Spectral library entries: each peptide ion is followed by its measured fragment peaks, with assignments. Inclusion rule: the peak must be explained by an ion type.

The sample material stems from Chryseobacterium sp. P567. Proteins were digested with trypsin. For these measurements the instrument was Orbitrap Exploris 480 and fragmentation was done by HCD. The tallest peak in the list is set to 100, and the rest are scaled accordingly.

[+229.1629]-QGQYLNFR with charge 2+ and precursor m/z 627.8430
112.087 [12%] (Imm-R-NH3)
120.081 [48%] (Imm-F)
136.076 [70%] (Imm-Y)
158.092 [24%] (y1-NH3)
175.119 [73%] (y1)
230.170 [91%] (tag ion)
234.124 [11%] (NF-CO internal)
262.119 [8%] (NF internal)
305.161 [25%] (y2-NH3)
322.187 [13%] (y2)
330.234 [30%] (a1)
349.151 [10%] (GQY internal)
358.229 [40%] (b1)
415.250 [15%] (b2)
419.204 [22%] (y3-NH3)
436.230 [10%] (y3)
515.313 [16%] (a3)
543.309 [90%] (b3)
549.315 [11%] (y4)
618.837 [10%] (prec-H2O++)
619.330 [32%] (prec-NH3++)
678.378 [25%] (a4)
689.344 [7%] (b4-NH3)
706.372 [100%] (b4)
712.376 [14%] (y5)
791.461 [15%] (a5)
819.455 [47%] (b5)
840.435 [10%] (y6)
897.456 [71%] (y7)
905.503 [7%] (a6)
933.498 [66%] (b6)
Probability correct: 0.99

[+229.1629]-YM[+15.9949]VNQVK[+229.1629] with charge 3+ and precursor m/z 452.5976
136.076 [20%] (Imm-Y)
230.170 [43%] (tag ion)
365.239 [7%] (a1)
376.276 [100%] (y1)
393.233 [23%] (b1)
475.343 [20%] (y2)
476.270 [7%] (b2-CH4SO)
540.268 [30%] (b2)
575.340 [3%] (b3-CH4SO)
586.374 [6%] (y3-NH3)
603.403 [9%] (y3)
611.341 [4%] (a3)
639.336 [9%] (b3)
753.373 [4%] (b4)
Probability correct: 0.99

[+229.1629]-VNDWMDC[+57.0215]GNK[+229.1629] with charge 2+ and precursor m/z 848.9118
159.092 [4%] (Imm-W)
230.170 [100%] (tag ion)
301.243 [23%] (a1)
329.238 [27%] (b1)
376.276 [23%] (y1)
415.287 [2%] (a2)
416.157 [2%] (NDW internal)
443.281 [12%] (b2)
473.294 [2%] (y2-NH3)
490.318 [7%] (y2)
547.340 [13%] (y3)
558.308 [84%] (b3)
690.346 [3%] (y4-NH3)
707.370 [51%] (y4)
716.391 [6%] (a4)
744.388 [15%] (b4)
805.371 [2%] (y5-NH3)
822.396 [20%] (y5)
839.905 [10%] (prec-H2O++)
840.399 [23%] (prec-NH3++)
875.427 [13%] (b5)
953.436 [20%] (y6)
990.454 [38%] (b6)
1122.490 [6%] (y7-NH3)
1139.517 [42%] (y7)
1150.483 [5%] (b7)
1207.505 [3%] (b8)
1254.545 [8%] (y8)
1321.547 [7%] (b9)
1351.558 [5%] (y9-NH3)
1368.586 [21%] (y9)
Probability correct: 0.99